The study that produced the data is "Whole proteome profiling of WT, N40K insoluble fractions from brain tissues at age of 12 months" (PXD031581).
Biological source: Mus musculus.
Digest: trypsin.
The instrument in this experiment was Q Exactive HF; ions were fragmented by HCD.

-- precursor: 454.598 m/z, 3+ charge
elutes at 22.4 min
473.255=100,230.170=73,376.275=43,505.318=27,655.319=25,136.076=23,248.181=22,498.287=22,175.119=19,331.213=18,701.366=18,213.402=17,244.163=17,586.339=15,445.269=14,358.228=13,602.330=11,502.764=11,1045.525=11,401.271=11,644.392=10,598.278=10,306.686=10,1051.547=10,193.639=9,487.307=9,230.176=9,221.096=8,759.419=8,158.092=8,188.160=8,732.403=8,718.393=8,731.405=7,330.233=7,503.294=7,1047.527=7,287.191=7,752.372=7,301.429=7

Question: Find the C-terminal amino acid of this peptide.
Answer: Lysine, i.e. K.

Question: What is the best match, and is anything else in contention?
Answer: (tmt)-GADLDREK(tmt) - 0.99

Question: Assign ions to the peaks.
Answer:
* 376.275 = y_1
* 505.318 = y_2
* 331.213 = y_3++
* 445.269 = y_5++
* 287.191 = b_1
* 358.228 = b_2
* 473.255 = b_3
* 586.339 = b_4
* 701.366 = b_5
* 487.307 = y_2-H2O
* 644.392 = y_3-NH3
* 759.419 = y_4-NH3
* 330.233 = a_2
* 230.170 = whole tag

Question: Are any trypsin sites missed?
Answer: Missed cleavage count: 1; located after R6.